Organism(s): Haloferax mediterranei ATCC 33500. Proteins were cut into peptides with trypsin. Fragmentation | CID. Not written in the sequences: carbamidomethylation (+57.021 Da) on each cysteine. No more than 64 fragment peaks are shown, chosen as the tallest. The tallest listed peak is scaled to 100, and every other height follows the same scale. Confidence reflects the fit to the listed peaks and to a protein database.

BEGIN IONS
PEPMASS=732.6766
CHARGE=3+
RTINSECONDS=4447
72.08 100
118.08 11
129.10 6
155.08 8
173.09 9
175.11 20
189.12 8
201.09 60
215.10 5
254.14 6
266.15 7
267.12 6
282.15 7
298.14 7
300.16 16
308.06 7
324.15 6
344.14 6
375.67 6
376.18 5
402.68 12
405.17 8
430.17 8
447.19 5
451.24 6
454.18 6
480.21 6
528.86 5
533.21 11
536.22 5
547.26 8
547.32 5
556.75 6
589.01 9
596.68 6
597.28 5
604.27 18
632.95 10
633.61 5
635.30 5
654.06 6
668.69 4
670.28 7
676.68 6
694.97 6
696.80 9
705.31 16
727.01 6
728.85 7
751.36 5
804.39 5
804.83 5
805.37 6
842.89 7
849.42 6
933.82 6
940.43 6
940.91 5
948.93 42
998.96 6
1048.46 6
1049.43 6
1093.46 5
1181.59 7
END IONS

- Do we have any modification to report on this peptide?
  Nope.

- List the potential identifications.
  EAVPDWHLTVEDVTAQDDR (near certain, 99%)

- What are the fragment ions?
  72.08: imm V
173.09: a2
201.09: b2
267.12: y4^2+
300.16: b3
324.15: internal WH
405.17: y3
536.22: internal PDWH
604.27: y5
705.31: y6
727.01: precursor-NH3^3+
804.39: y7
842.89: y14^2+
940.43: y16-NH3^2+
948.93: y16^2+
1048.46: y9

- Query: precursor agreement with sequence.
  The calculated m/z is 732.6783, so the error is -2.3 ppm.

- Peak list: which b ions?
  b2 and b3.

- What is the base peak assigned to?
  m/z 72.08 is identified as imm V, representing the immonium ion of valine.